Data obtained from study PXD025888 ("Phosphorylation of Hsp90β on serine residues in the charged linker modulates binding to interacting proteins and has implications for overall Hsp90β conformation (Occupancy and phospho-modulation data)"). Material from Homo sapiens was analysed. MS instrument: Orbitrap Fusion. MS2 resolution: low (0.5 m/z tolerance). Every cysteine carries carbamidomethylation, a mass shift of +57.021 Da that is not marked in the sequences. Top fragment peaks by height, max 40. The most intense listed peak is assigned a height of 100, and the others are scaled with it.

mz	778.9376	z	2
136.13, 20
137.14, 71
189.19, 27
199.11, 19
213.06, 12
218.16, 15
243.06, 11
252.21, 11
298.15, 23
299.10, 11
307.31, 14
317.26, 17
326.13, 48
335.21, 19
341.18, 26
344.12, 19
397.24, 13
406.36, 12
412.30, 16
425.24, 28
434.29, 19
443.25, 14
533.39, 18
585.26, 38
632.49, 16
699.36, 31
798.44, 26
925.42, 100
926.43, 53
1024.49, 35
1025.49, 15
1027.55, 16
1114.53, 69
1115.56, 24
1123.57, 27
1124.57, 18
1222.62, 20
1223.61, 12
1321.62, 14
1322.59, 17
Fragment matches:
341.18: y2+
585.26: y4+
925.42: y7+
1024.49: y8+
1123.57: y9+
1222.62: y10+
1321.62: y11+
335.21: b3+
434.29: b4+
533.39: b5+
632.49: b6+
137.14: y1-H2O+
218.16: b2-H2O+
317.26: b3-H2O+
307.31: a3+
406.36: a4+
926.43: y7+ isotope
1025.49: y8+ isotope
1124.57: y9+ isotope
1223.61: y10+ isotope
Peptide call: K(+8)VVVVVPNEEDWK(+8) (confidence 0.99)
Modified residues: a heavy SILAC label on K1 and a heavy SILAC label on K13; Elemental formula: C59[13C]12H113N13[15N]4O21; Calculated monoisotopic mass: 1555.8581 Da; Precursor error: +1.6 ppm; Source protein: Heterogeneous nuclear ribonucleoprotein U-like protein 2 (HNRNPUL2, Q1KMD3); Residues: 558-570; Neutral mass: 1555.861 Da